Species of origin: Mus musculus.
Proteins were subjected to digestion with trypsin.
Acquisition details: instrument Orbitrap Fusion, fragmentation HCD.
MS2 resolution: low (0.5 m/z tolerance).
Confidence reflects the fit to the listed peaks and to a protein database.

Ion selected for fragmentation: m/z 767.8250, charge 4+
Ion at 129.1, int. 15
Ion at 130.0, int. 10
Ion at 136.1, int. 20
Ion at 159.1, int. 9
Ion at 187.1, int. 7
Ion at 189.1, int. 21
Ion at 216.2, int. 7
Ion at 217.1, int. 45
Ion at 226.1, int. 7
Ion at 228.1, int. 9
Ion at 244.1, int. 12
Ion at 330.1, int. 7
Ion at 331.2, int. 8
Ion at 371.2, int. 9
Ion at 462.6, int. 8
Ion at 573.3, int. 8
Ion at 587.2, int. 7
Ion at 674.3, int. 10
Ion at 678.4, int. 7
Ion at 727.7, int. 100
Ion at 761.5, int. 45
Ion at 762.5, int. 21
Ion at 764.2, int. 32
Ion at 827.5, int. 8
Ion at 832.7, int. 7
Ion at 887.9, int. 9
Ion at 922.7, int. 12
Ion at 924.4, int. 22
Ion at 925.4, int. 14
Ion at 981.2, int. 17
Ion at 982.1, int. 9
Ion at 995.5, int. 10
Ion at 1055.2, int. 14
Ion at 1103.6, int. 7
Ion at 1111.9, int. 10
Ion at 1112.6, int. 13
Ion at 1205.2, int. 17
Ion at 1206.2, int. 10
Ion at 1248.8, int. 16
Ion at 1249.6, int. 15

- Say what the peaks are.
  * 761.5 = y7
* 217.1 = b2
* 924.4 = y8
* 189.1 = a2
* 762.5 = y7 isotope
* 136.1 = imm Y
* 1205.2 = y21 2+
* 981.2 = y17 2+
* 1248.8 = y22 2+
* 129.1 = y1-H2O
* 925.4 = y8 isotope
* 995.5 = y9
* 674.3 = y6
* 1111.9 = y19 2+
* 371.2 = y3
* 159.1 = imm W
* 573.3 = b5
* 462.6 = y8 2+
* 216.2 = y2-H2O
* 587.2 = y5
* 832.7 = y22 3+
* 330.1 = b3

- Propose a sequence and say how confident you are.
    SELNESGEDFGEVHENWNAYSSSEHSK, 0.99

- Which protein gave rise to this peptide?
  H/ACA ribonucleoprotein complex non-core subunit NAF1 (Naf1, Q3UMQ8), residues 332 to 358.

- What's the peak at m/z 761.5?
  The peak at m/z 761.5 is assigned to y7, which represents the last 7 residues (SSSEHSK), charge 1+.

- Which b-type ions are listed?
  b2, b3 and b5.